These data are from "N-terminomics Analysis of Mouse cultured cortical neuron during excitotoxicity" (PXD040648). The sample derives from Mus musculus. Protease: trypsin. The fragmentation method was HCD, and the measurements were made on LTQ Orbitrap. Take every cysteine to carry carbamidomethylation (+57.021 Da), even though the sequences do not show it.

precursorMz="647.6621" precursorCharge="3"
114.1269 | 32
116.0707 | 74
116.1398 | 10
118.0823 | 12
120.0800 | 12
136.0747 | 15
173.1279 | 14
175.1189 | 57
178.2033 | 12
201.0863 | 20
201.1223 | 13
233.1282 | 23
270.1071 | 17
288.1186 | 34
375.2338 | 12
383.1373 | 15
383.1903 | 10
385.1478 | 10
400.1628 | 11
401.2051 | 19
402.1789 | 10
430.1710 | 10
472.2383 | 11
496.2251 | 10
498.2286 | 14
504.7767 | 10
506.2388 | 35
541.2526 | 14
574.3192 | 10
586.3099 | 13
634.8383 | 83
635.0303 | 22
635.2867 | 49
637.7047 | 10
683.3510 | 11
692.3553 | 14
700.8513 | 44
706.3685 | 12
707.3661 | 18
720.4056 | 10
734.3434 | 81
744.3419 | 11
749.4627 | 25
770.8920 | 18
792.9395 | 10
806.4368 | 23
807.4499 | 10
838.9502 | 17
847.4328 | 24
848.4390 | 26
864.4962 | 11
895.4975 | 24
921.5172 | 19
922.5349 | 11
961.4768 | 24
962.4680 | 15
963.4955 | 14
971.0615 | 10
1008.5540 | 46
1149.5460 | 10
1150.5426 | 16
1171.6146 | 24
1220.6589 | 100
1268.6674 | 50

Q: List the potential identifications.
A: (me2)-DGSLASNPYSGDLTK(me2)FGR [90%]

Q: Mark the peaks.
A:
ion	m/z
a1+	116.0707
imm. F	120.0800
imm. Y	136.0747
internal SL-CO	173.1279
y1+	175.1189
b2+	201.0863
internal SL	201.1223
b3-H2O+	270.1071
b3+	288.1186
y6++	375.2338
b4-H2O+	383.1903
b4+	401.2051
b5+	472.2383
y9++	504.7767
y10++	586.3099
y11++	634.8383
y12-NH3++	683.3510
y6+	749.4627
y14++	770.8920
y7+	864.4962
y8+	921.5172
y9+	1008.5540
y10+	1171.6146
y11+	1268.6674

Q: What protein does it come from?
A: Ubiquitin-associated protein 2-like (Ubap2l, Q80X50), residues 870 to 887; it is shared, with other genes numbering 1.

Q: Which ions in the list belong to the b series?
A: b2, b3, b4 and b5.

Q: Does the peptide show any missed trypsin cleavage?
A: No site was missed.